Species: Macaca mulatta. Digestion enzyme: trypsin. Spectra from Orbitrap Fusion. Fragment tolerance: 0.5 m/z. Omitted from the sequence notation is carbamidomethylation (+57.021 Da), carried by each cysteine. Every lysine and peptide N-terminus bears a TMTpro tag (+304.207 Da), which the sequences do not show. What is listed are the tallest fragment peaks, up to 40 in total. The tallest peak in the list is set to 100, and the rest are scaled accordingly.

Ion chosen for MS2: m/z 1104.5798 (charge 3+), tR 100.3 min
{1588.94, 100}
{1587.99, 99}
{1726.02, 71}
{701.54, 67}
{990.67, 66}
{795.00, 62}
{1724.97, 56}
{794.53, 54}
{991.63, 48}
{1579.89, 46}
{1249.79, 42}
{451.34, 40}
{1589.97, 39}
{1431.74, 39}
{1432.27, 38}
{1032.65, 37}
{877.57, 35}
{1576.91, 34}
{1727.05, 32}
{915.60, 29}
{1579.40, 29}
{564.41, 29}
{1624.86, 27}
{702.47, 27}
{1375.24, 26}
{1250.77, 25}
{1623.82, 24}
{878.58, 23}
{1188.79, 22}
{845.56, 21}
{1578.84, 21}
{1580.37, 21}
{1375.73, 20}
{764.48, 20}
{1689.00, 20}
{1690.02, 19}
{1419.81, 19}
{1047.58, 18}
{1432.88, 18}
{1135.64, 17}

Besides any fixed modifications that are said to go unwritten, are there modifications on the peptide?
No modification to report.

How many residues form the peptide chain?
Residues: 25.

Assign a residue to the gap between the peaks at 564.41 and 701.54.
The gap is 137.13, which matches histidine (H), residue mass 137.06.

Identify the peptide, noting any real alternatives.
ELGCLLGSDTCLTPAGSSCITLHIK - almost certain, 99%

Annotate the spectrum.
y1 451.34; y2 564.41; y3 701.54; y3 13C 702.47; b4 764.48; y12^2 794.53; b5 877.57; b5 13C 878.58; y5 915.60; b6 990.67; b6 13C 991.63; b7 1047.58; y7 1188.79; b21^2 or b9 1249.79; y10 1419.81; y12 1587.99; y12 13C 1588.94; b12 1623.82; b12 13C 1624.86; y13 1689.00; y13 13C 1690.02; b13 1724.97; b13 13C 1726.02

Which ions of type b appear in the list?
b4, b5, b6, b7, b12 and b13.